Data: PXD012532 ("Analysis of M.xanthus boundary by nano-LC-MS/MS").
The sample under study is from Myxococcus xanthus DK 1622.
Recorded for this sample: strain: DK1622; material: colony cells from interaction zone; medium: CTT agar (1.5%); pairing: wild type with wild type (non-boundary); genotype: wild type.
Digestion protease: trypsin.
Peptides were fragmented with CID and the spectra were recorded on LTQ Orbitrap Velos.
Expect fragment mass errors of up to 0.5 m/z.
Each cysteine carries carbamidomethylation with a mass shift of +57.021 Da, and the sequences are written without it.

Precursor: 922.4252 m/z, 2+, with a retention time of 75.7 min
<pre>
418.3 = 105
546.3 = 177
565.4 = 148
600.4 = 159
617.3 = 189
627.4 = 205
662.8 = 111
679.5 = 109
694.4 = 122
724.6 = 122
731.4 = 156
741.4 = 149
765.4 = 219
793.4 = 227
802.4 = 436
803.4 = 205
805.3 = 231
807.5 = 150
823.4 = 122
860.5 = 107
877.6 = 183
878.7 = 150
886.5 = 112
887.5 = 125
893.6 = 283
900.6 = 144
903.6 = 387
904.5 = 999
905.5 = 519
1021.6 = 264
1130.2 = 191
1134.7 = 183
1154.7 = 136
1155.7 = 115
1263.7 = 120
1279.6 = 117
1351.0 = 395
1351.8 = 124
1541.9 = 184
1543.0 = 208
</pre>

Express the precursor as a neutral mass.
The value is 1842.836 Da, the product of (m/z − 1.00728) and 2.

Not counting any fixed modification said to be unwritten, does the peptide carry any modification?
The answer is no.

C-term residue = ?
That is lysine (K).

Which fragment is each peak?
418.3 (y4); 565.4 (y5 +F); 694.4 (y6 +E); 765.4 (y7 +A); 893.6 (y8 +Q); 1021.6 (y9 +Q); 1134.7 (y10 +L); 1263.7 (y11 +E); 1351.0 (y12 +S); 823.4 (b8); 1279.6 (b12); 1351.8 (y12 iso1)

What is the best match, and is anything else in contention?
GMAAYSELQQAEFAAEK
Certainty: very high, 99%
Other possibilities: -

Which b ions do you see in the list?
b8 and b12.

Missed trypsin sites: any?
No missed sites.